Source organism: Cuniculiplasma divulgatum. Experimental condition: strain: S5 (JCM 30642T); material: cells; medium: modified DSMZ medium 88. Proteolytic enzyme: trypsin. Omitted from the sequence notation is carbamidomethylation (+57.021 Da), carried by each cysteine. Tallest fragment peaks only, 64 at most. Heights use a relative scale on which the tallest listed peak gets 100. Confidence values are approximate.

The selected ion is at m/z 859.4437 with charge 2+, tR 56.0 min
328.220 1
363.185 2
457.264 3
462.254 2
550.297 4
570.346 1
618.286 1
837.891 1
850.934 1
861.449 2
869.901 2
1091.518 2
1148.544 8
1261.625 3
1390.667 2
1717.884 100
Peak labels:
328.22 b3
363.19 y3
457.26 b4
462.25 y4
570.35 b5
850.93 parent-NH3++
1091.52 y10
1148.54 y11
1261.63 y12
1390.67 y13
Leading candidate: TILELGGNNCAIVSEK (0.90)
Elemental formula: C72H124N20O26S | Monoisotopic mass: 1716.8716 Da | Explained intensity: 18% | From protein: NAD-dependent aldehyde dehydrogenase (CPM_0623, A0A1N5TPY2) | Taxon: Cuniculiplasma divulgatum | Residues whose order the peaks leave open: T1-L3, G7-I12, S14-K16